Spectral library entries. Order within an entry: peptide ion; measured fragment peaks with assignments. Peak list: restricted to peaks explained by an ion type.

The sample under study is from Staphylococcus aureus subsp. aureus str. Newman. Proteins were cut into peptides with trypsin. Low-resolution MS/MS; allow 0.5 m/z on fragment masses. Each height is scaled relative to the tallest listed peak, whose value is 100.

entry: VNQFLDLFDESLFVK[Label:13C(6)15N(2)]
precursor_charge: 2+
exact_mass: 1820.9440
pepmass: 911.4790
moz: [401.36, 489.37, 585.53, 601.50, 699.44, 700.40, 717.44, 730.64, 805.03, 813.49, 830.55, 845.50, 960.64, 977.61, 992.56, 993.75, 1105.70, 1220.70, 1221.67, 1291.65, 1333.85, 1421.79, 1480.80, 1568.76, 1667.93]
relInt: [13, 5, 5, 10, 6, 9, 14, 10, 22, 16, 20, 57, 9, 12, 100, 6, 40, 92, 7, 5, 39, 11, 36, 12, 15]
label: ["y(3)+", "b(4)+", "b(5)-NH3+", "y(5)+", "b(6)-H2O+", "b(6)-NH3+", "b(6)+", "y(6)+", "y(13)++", "b(7)-NH3+", "b(7)+", "y(7)+", "b(8)-NH3+", "b(8)+", "y(8)+", "y(8)+ isotope", "y(9)+", "y(10)+", "b(10)+", "b(11)-NH3+", "y(11)+", "b(12)+", "y(12)+", "b(13)+", "b(14)+"]
Certainty: 0.99

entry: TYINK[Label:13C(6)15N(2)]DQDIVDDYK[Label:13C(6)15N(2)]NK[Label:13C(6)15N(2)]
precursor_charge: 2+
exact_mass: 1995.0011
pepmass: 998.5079
moz: [550.56, 568.48, 683.53, 725.49, 743.54, 744.47, 798.67, 801.07, 897.66, 921.72, 1010.76, 1099.69, 1100.73, 1125.82, 1126.72, 1198.86, 1235.75, 1236.83, 1237.71, 1253.81, 1313.77, 1314.92, 1368.91, 1369.83, 1428.92, 1429.87]
relInt: [27, 73, 100, 25, 69, 20, 39, 48, 48, 66, 32, 23, 20, 21, 13, 15, 28, 34, 24, 30, 90, 61, 42, 33, 46, 48]
label: ["y(4)-H2O+ or b(9)++", "y(4)+", "y(5)+", "b(6)-H2O+", "b(6)+", "b(6)+ isotope", "y(6)+", "y(13)-H2O++", "y(7)+", "b(15)++", "y(8)+", "b(9)+", "b(9)+ isotope", "y(9)+", "y(9)+ isotope", "b(10)+", "y(10)-H2O+", "y(10)-NH3+", "y(10)-NH3+ isotope", "y(10)+", "b(11)+", "b(11)+ isotope", "y(11)+", "y(11)+ isotope", "b(12)+", "b(12)+ isotope"]
Certainty: 0.99